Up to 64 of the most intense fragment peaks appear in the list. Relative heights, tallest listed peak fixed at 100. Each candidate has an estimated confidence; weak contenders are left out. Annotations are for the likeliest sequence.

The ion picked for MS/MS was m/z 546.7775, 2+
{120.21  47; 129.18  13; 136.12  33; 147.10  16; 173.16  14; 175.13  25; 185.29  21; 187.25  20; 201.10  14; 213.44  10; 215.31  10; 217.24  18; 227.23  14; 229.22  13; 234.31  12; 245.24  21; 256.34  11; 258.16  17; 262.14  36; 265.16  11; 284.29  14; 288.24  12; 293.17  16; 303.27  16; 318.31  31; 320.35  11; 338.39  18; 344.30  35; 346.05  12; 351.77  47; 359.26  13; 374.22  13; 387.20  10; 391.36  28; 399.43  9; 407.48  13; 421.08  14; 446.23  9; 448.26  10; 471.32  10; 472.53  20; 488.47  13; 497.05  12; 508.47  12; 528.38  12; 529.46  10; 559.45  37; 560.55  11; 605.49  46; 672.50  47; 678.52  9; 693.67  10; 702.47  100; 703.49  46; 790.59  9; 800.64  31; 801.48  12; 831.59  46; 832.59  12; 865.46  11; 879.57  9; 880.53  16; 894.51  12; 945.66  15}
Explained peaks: 175.13 -> y1 +R | 338.39 -> y2 +Y | 508.47 -> y4 +GI | 605.49 -> y5 +P | 303.27 -> y5²⁺ | 702.47 -> y6 +P | 351.77 -> y6²⁺ | 831.59 -> y7 +E | 945.66 -> y8 +N | 262.14 -> b2 +FN | 391.36 -> b3 +E | 488.47 -> b4 +P | 320.35 -> y2-H2O | 245.24 -> b2-NH3 | 374.22 -> b3-NH3 | 471.32 -> b4-NH3 | 234.31 -> a2 | 136.12 -> imm(Y) | 703.49 -> y6 M+1 | 832.59 -> y7 M+1
ID: FNEPPGIYR (prob. 0.99)
Mods: none
Monoisotopic mass: 1091.5400 Da
Precursor mass error: +0.4 ppm
Explained intensity: 44%
Cleavages seen: 7 of 8
Protein match: peptidoglycan glycosyltransferase (DR_1417, Q9RUG9)
Protein positions: 679-687
Protein's organism: Deinococcus radiodurans
Neutral mass: 1091.540 Da

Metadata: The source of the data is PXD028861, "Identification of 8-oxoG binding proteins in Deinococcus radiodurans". The sample was prepared from Deinococcus radiodurans R1 = ATCC 13939 = DSM 20539. Conditions of this sample: strain: R1 (ATCC 13939); material: whole-cell lysate; genotype: wild type; treatment: 8-oxoG-modified RNA bait; medium: TGY; time: harvested at OD600 0.8; extract: RNA affinity pull-down eluate. Enzyme: trypsin. Fragmentation method: HCD. Low-resolution MS/MS; allow 0.5 m/z on fragment masses.